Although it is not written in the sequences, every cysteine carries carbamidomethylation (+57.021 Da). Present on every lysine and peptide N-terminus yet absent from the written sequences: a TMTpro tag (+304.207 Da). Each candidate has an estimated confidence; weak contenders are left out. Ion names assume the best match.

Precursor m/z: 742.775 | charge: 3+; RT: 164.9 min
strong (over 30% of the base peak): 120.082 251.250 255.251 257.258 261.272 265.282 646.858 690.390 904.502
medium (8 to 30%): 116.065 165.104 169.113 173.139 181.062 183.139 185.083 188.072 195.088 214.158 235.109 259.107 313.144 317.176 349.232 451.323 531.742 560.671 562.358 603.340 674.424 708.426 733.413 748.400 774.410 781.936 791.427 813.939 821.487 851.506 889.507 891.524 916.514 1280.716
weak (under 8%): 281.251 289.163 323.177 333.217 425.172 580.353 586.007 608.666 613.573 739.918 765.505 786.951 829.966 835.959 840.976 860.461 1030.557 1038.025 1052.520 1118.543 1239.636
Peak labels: {"120.082": "imm. F", "708.426": "y3", "791.427": "b4", "451.323": "y1", "562.358": "y2-H2O"}
Hits:
1. QQETLFQLLIQEK - 90%
Mods: only the fixed ones; Calculated mass: 2225.2917 Da; Share of listed intensity explained: 12%; Bonds covered: 3 of 12; Order not fixed by the main ion series: Q1-T4, L5-I10, Q11-E12

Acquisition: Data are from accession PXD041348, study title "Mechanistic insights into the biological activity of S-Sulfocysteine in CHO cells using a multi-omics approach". The sample was obtained from Cricetulus griseus. The sample: run type: fraction series; strain: CHO-K1 GS; material: cells; extract: tryptic peptides, high pH reversed-phase fraction; fraction: fraction 4. The enzyme used for digestion was trypsin. Measurements were performed with timsTOF Pro as the instrument.